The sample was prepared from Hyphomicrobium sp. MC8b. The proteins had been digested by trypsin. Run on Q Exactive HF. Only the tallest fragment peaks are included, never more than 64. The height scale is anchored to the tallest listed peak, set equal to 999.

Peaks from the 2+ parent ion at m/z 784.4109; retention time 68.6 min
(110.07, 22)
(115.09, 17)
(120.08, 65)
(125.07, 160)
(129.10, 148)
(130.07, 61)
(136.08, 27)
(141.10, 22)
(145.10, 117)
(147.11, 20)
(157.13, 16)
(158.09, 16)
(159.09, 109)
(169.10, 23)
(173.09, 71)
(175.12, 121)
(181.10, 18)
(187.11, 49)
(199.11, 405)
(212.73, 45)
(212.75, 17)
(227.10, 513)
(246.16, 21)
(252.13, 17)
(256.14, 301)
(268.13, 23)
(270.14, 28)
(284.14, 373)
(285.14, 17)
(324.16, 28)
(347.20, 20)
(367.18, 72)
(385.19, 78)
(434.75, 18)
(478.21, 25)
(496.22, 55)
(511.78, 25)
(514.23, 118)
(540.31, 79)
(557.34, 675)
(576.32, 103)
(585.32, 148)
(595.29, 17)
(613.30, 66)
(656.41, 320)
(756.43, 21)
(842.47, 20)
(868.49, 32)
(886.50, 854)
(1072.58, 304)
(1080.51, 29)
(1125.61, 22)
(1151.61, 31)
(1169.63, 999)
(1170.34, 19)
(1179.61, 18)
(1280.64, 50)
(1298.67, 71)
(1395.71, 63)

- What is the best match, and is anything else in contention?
  1. TAPEPWTEVPLTAR (prob. 99%)

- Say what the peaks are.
  175.12 → y1
246.16 → y2
347.20 → y3
557.34 → y5
656.41 → y6
886.50 → y8
1072.58 → y9
1169.63 → y10
585.32 → y10^2
1298.67 → y11
173.09 → b2
270.14 → b3
158.09 → y1-NH3
540.31 → y5-NH3
868.49 → y8-H2O
434.75 → y8-H2O^2
1151.61 → y10-H2O
576.32 → y10-H2O^2
252.13 → b3-H2O
145.10 → a2
141.10 → internal AP-CO
169.10 → internal AP
199.11 → internal PE-CO
227.10 → internal PE
256.14 → internal PW-CO
284.14 → internal PW
324.16 → internal PEP
367.18 → internal PWT-H2O
385.19 → internal PWT
514.23 → internal EPWT
613.30 → internal PWTEV
159.09 → imm. W